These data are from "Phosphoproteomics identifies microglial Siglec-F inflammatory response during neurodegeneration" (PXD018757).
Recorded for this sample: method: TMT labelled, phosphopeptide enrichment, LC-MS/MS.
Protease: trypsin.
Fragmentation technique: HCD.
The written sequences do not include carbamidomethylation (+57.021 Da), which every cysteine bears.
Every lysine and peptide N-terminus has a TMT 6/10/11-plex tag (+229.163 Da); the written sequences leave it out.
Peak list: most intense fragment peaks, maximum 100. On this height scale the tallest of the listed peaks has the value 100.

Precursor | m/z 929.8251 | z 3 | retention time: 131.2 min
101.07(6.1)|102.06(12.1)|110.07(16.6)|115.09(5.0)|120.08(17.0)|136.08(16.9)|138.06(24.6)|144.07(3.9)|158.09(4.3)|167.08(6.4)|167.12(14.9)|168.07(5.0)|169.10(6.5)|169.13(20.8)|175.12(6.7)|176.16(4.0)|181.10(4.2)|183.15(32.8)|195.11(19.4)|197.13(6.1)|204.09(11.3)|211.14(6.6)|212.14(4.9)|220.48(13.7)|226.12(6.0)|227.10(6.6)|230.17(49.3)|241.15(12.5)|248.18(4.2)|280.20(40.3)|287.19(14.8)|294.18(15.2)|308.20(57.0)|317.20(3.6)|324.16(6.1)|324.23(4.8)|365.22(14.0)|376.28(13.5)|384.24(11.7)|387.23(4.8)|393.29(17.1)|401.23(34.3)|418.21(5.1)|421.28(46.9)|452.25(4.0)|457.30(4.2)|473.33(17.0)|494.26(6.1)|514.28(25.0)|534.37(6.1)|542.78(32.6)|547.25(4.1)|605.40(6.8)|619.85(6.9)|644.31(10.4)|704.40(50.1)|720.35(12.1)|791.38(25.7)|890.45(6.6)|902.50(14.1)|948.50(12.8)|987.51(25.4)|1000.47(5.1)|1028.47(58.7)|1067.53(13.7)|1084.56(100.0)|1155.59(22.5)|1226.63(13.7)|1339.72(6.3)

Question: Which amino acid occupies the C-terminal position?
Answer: That is arginine (R).

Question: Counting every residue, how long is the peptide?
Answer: It contains 26 residues.

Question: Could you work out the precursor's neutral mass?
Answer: 2786.453 Da, from (m/z − 1.00728) × 3.

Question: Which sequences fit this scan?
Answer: GPPPGS[Phospho]PEPPILLAAPPVASACLGGR
Confidence in the match: 99%

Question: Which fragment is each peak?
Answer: 175.12 = y1 +R, 720.35 = y7, 791.38 = y8 +A, 890.45 = y9 +V, 987.51 = y10 +P, 494.26 = y10++, 1084.56 = y11 +P, 542.78 = y11++, 1155.59 = y12 +A, 1226.63 = y13 +A, 1339.72 = y14 +L, 287.19 = b1 +G, 384.24 = b2 +P, 1028.47 = b8, 158.09 = y1-NH3, 1067.53 = y11-NH3, 704.40 = b6-H3PO4, 1000.47 = a8, 294.18 = int(PPV), 308.20 = int(PPI), 324.16 = int(PEP), 324.23 = int(PIL), 365.22 = int(APPV), 421.28 = int(PPIL), 452.25 = int(PPVAS), 534.37 = int(PPILL), 605.40 = int(PPILLA), 102.06 = imm(E), 230.17 = intact tag